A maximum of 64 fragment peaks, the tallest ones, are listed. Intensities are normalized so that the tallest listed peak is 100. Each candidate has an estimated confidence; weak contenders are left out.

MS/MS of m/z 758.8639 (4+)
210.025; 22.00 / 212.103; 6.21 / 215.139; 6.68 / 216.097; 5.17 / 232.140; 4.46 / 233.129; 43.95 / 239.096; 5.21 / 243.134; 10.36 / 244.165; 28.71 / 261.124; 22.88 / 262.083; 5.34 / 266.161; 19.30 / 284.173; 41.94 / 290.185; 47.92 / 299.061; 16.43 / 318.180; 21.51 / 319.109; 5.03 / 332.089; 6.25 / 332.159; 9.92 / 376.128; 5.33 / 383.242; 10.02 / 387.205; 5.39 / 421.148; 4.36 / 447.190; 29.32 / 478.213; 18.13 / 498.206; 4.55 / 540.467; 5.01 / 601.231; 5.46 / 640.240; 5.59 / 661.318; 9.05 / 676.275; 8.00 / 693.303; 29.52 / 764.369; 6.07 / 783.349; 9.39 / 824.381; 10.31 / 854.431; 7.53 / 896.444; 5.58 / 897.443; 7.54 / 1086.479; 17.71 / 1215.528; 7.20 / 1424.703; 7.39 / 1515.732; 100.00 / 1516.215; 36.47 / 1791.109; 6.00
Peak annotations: int(GGP) at 212.103, int(TGG) at 216.097, y2-H2O at 266.161, y2 at 284.173, a2 at 290.185, b2 at 318.180, int(C[+57.0215]TG) at 319.109, int(PYA) at 332.159, int(NTC[+57.0215]) at 376.128, y3 at 383.242, int(PYAD) at 447.190, b3 at 478.213, b6 at 693.303, y16++ at 854.431
Match: [+57.0215]-FLC[+57.0215]TGGVSPYADPNTC[+57.0215]RGDSGGPLIVHK
Match confidence: 40%

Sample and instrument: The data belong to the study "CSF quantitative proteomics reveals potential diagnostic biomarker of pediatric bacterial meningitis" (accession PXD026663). The biological source of the sample is Homo sapiens. Sample conditions: material: cerebrospinal fluid. The sample was digested using trypsin. Measured on Q Exactive. These are deconvoluted peaks, so an ion of higher charge, the precursor included, can appear at its 1+ m/z.